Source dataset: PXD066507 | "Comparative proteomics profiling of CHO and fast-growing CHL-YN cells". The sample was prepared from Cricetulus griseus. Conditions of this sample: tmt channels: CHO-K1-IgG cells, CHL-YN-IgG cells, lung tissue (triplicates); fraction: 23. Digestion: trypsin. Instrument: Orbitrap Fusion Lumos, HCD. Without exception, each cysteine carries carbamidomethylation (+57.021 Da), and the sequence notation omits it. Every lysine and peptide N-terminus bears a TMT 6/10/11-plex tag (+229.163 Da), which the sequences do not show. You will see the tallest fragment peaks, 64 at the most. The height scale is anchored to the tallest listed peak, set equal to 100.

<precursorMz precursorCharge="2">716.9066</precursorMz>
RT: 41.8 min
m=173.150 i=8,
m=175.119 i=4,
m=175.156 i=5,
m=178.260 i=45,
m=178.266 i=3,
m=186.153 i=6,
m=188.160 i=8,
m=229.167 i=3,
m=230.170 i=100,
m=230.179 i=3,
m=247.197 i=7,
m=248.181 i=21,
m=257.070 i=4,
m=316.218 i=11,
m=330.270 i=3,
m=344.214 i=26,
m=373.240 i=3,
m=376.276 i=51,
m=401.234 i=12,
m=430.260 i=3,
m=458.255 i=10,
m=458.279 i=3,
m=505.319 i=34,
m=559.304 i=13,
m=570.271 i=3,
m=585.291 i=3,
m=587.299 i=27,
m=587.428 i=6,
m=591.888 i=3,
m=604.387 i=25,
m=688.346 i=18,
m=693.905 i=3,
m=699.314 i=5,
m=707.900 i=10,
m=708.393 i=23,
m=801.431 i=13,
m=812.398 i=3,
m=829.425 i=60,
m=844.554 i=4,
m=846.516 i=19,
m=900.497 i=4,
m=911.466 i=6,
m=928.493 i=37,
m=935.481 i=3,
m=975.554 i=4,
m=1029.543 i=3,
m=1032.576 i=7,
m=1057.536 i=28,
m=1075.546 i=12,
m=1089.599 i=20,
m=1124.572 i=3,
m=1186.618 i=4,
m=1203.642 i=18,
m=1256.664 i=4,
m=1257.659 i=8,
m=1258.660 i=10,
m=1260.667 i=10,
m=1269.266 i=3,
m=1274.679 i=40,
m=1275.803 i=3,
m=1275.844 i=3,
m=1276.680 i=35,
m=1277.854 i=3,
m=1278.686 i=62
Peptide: NGGEELVEK 0.99
Precursor error: +0.8 ppm | Bond coverage: 7 of 8 | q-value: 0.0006 | Protein match: Integrin-linked kinase-associated serine/threonine phosphatase 2C (Ilkap, A0A8C2LJ92) | Neutral mass: 1431.799 Da | Order not fixed by the main ion series: E5-L6
Fragment matches:
230.170  cleaved tag
316.218  a1
344.214  b1
373.240  a2
376.276  y1
401.234  b2
430.260  a3
458.255  b3
505.319  y2
559.304  a4
570.271  b4-NH3
587.299  b4
604.387  y3
699.314  b5-NH3
707.900  prec-H2O++
708.393  prec-NH3++
801.431  a6
812.398  b6-NH3
829.425  b6
846.516  y5
900.497  a7
911.466  b7-NH3
928.493  b7
975.554  y6
1029.543  a8
1032.576  y7
1057.536  b8
1089.599  y8